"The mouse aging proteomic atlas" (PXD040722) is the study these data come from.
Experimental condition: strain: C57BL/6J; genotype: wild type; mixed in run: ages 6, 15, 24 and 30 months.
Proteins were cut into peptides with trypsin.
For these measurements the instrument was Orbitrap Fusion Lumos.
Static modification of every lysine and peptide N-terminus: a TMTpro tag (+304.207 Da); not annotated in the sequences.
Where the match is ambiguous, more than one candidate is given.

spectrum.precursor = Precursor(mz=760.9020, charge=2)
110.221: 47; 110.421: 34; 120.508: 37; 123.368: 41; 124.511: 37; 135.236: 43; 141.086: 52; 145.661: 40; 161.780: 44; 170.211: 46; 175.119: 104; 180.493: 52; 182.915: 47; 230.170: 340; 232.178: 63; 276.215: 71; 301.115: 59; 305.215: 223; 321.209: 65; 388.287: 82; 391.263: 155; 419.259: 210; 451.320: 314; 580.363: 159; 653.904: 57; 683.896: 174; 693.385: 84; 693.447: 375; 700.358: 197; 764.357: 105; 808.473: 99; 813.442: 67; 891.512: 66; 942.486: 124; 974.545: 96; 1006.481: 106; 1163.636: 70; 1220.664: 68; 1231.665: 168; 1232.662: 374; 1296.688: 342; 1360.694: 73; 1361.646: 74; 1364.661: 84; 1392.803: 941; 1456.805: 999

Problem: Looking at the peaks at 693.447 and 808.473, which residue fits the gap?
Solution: Measured gap 115.026 versus residue mass 115.027: a match to aspartate (D).

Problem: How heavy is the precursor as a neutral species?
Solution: Subtract 1.00728 from the m/z and multiply the result by 2: 1519.789 Da.

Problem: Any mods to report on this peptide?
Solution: Yes: oxidation on M2 and oxidation on M3.

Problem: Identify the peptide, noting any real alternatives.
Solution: NM[Oxidation]M[Oxidation]DIEK, probability 0.99

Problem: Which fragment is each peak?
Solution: 305.215 [intact tag]; 391.263 [a1]; 419.259 [b1]; 451.320 [y1]; 580.363 [y2]; 693.447 [y3]; 764.357 [b4-CH4SO]; 808.473 [y4]; 891.512 [y5-CH4SO]; 1006.481 [b6-CH4SO]

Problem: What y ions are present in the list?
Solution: y1, y2, y3 and y4.